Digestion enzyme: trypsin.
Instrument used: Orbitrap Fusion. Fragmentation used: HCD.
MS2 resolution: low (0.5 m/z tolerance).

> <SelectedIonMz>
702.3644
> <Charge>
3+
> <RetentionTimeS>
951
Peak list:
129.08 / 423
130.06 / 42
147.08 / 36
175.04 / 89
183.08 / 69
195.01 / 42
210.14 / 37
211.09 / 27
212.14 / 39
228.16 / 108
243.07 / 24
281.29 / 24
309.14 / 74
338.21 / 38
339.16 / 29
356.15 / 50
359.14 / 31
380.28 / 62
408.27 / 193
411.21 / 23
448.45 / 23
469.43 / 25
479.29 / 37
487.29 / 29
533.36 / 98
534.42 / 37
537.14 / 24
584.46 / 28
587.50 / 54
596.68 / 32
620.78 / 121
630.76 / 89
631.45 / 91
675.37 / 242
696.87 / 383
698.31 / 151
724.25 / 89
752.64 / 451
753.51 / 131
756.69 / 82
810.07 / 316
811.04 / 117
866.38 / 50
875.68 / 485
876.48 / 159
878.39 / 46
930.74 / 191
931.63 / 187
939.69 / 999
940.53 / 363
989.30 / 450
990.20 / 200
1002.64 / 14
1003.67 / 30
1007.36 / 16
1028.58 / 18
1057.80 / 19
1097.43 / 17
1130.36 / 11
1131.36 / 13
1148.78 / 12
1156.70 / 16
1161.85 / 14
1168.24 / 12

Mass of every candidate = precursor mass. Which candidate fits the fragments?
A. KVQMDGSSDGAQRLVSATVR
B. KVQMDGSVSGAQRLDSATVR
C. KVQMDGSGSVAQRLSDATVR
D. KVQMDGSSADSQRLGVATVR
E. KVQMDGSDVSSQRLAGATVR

Answer: B
b and y ions matched to peaks: 12 for A, 14 for B, 12 for C, 11 for D and 12 for E.

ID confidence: 99%
Peak assignments:
175.04 y1
210.14 b2-H2O
228.16 b2
338.21 b3-H2O
356.15 b3
487.29 b4
533.36 y5
534.42 y5 iso1
587.50 y11++
620.78 y18-H2O+++
630.76 y12++
724.25 y14++
752.64 y15++
810.07 y16++
875.68 y17++
930.74 y18-H2O++ or y18-NH3++
939.69 y18++
989.30 y19++ or b10